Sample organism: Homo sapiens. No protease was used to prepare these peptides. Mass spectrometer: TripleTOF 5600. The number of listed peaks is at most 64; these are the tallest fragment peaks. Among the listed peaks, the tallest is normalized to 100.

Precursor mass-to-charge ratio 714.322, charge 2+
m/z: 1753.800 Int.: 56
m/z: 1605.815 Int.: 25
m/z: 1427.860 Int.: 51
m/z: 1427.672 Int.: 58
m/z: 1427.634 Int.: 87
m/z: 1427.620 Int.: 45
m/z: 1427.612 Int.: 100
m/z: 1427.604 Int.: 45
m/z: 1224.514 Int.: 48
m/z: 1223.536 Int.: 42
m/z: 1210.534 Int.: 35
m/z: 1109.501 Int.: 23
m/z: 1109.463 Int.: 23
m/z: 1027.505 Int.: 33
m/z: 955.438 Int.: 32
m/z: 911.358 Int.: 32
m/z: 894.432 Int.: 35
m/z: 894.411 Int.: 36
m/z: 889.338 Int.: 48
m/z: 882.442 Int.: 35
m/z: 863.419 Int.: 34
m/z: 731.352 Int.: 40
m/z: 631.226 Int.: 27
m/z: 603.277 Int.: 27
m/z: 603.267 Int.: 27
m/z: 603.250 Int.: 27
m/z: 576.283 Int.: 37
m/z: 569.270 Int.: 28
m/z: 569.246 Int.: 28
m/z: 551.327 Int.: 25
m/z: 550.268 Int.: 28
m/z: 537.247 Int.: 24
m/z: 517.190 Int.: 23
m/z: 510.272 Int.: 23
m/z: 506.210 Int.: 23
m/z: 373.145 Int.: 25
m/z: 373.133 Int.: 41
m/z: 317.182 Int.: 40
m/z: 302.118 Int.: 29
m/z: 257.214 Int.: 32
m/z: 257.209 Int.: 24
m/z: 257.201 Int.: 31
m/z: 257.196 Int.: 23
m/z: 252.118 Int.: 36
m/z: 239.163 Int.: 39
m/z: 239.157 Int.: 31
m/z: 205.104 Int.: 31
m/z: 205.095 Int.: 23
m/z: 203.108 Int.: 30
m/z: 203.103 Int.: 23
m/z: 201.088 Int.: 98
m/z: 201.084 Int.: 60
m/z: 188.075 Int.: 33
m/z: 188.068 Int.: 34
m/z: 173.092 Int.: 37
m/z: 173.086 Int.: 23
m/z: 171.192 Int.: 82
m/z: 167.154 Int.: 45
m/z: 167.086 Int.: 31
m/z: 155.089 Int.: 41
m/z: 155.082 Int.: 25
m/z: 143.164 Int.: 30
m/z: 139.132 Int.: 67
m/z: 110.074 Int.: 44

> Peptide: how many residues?
11 residues.

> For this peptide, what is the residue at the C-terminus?
It is tryptophan (W).

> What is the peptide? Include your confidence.
1) AEEGFYKFHNW 0.99

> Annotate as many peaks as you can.
110.074 = Imm-H; 173.092 = a2; 201.088 = b2; 205.095 = y1; 302.118 = y2-NH3; 603.267 = y4; 603.277 = b10-H2O^2; 731.352 = y5; 894.432 = y6; 955.438 = b8-NH3; 1109.501 = b9; 1210.534 = y9-NH3; 1223.536 = b10; 1427.634 = p

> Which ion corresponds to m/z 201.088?
m/z 201.088 corresponds to b2, i.e. the first 2 residues (AE), charge 1+.

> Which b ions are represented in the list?
b2, b9 and b10.